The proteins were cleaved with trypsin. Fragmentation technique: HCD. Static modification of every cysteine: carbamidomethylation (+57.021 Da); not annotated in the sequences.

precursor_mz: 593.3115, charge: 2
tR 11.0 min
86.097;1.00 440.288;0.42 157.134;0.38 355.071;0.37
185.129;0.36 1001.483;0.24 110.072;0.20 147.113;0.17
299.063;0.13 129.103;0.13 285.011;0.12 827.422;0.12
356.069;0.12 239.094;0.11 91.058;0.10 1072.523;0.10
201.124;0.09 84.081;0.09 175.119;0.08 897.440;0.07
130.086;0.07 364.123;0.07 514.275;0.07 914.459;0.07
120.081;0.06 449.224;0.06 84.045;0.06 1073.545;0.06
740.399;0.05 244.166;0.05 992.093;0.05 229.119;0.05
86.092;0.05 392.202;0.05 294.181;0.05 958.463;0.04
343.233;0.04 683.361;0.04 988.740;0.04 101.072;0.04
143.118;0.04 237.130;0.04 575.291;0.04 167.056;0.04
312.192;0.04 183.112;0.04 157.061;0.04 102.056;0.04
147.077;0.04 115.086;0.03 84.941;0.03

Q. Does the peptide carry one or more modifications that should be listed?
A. Negative.

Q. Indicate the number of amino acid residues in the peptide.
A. 12 residues in total.

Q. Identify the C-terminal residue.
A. Lysine, K.

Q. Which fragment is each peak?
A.
ion	m/z
y(1)	147.113
y(3)	343.233
y(4)	440.288
y(6)	683.361
y(7)	740.399
y(8)	827.422
y(9)	914.459
y(10)	1001.483
y(11)	1072.523
b(2)	185.129
y(1)-H2O	129.103
y(1)-NH3	130.086
y(9)-NH3	897.440
y(9)-NH3++	449.224
a(2)	157.134
a(3)	244.166
int PPV	294.181
imm E-H2O	84.045
imm K-NH3	84.081
imm L/I	86.097
imm E	102.056

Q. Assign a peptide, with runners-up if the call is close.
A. IASSSGNEPPVK
Probability: 0.99

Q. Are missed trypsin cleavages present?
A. No missed cleavages.

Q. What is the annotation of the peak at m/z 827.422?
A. m/z 827.422 represents y(8), namely the last 8 residues (SGNEPPVK), charge 1+.

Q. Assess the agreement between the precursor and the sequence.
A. Error +4.0 ppm vs. calculated m/z 593.3091.

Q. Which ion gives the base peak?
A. At m/z 86.097 the ion is imm L/I, which denotes the immonium ion of leucine or isoleucine.